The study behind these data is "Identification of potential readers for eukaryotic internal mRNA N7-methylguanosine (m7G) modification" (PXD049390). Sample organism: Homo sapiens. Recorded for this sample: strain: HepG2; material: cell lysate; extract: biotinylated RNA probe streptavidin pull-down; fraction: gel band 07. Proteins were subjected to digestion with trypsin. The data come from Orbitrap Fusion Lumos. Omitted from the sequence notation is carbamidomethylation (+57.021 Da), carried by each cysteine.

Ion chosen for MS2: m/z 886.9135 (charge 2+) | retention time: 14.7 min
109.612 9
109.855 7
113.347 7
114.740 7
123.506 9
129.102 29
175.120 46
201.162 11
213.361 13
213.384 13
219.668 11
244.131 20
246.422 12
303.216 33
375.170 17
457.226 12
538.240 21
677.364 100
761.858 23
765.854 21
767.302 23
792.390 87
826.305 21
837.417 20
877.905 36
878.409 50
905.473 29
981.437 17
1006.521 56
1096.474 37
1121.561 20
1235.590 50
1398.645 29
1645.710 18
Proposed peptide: KDMYNDTLN(deam)GSTEKR
P(correct): 0.99
Precursor mass error: +4.4 ppm; Backbone bonds with an ion: 10 of 14; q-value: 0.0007; From protein: KH domain-containing RNA-binding protein QKI (QKI, Q96PU8); Position in protein: 54-68; Species: Homo sapiens; Observed mass: 1771.812 Da; Residues the ladder does not order: K1-D2, G10-E13
Marked peaks: 677.364: y6, 792.390: y7, 1006.521: y9, 1235.590: y11, 878.409: precursor-NH3 2+, 175.120: y1, 1096.474: b9, 877.905: precursor-H2O 2+, 303.216: y2, 905.473: y8, 1398.645: y12, 767.302: b6, 538.240: b4, 1121.561: y10, 244.131: b2, 981.437: b8, 375.170: b3